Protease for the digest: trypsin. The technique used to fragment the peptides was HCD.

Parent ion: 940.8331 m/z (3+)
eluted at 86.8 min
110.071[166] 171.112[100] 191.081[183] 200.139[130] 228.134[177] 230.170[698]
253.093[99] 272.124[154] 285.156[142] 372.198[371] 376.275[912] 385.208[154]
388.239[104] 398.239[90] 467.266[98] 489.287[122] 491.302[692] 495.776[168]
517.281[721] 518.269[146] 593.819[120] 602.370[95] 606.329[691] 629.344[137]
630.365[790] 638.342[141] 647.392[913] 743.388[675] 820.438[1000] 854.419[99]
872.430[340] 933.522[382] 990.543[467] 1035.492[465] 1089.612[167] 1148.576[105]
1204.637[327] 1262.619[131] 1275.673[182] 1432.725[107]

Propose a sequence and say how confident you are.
{"(+229.16)-GTELW(+3.99)LGVDALGLNIYEHDDK(+229.16)": "highly likely"}

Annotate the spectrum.
immonium H at 110.071, internal-LG at 171.112, internal-LN-CO at 200.139, internal-LN at 228.134, whole tag at 230.170, internal-HD at 253.093, internal-GVD at 272.124, internal-GLN at 285.156, y4²⁺ at 372.198, y1 at 376.275, internal-LGVD at 385.208, b2 at 388.239, internal-LGLN at 398.239, a3 at 489.287, y2 at 491.302, b3 at 517.281, a4 at 602.370, y3 at 606.329, b4 at 630.365, y4 at 743.388, b5 at 820.438, y5-H2O at 854.419, y5 at 872.430, b6 at 933.522, b7 at 990.543, y6 at 1035.492, b8 at 1089.612, y7 at 1148.576, b9 at 1204.637, y8 at 1262.619, b10 at 1275.673, y10 at 1432.725

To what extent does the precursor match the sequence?
m/z (calc) = 940.8322; error = +1.0 ppm.

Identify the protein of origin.
Radixin (RDX, P35241, Homo sapiens), residues 213 to 233; it is shared, with other genes numbering 1.

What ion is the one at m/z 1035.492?
The peak at m/z 1035.492 is the ion y6, which here means the last 6 residues (YEHDDK), charge 1+.

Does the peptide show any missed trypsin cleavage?
There are none.